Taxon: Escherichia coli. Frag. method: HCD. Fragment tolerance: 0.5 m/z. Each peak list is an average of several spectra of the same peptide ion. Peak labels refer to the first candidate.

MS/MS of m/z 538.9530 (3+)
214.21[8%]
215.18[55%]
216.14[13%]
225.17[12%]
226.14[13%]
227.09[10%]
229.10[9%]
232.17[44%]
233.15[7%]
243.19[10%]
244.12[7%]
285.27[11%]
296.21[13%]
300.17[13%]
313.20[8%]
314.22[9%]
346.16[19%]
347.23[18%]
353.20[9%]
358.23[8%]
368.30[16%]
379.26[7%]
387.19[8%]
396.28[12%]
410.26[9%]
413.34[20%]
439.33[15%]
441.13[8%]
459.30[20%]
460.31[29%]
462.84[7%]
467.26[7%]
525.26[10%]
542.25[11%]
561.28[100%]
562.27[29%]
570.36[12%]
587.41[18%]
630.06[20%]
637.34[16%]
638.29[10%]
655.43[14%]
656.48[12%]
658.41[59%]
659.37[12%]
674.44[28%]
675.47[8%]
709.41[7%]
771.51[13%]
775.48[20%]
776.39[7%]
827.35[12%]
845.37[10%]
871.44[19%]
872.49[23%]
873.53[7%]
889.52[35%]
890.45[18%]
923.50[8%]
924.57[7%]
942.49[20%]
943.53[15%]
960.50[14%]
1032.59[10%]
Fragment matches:
232.17  y(2)
347.23  y(3)
460.31  y(4)
561.28  y(5)
674.44  y(6)
775.48  y(7)
889.52  y(8)
960.50  y(9)
243.19  b(2)
314.22  b(3)
542.25  b(6)
655.43  b(7)
214.21  y(2)-H2O
872.49  y(8)-NH3
225.17  b(2)-H2O
296.21  b(3)-H2O
353.20  b(4)-H2O
410.26  b(5)-H2O
525.26  b(6)-NH3
637.34  b(7)-H2O
709.41  b(8)-NH3
923.50  b(10)-H2O
215.18  a(2)
562.27  y(5) 13C
675.47  y(6) 13C
776.39  y(7) 13C
873.53  y(8)-NH3 13C
890.45  y(8) 13C
Sequence: EIAGGNLANTLTIDGR
ID confidence: 99%
Elemental formula: C67H115N21O25
Monoisotopic mass: 1613.8373 Da
Protein match: Methyl-accepting chemotaxis protein II (tar, P07017)
Location: 229-244
Protein's organism: Escherichia coli
Stretches of unproven order: E1-I2, G4-N6, G15-R16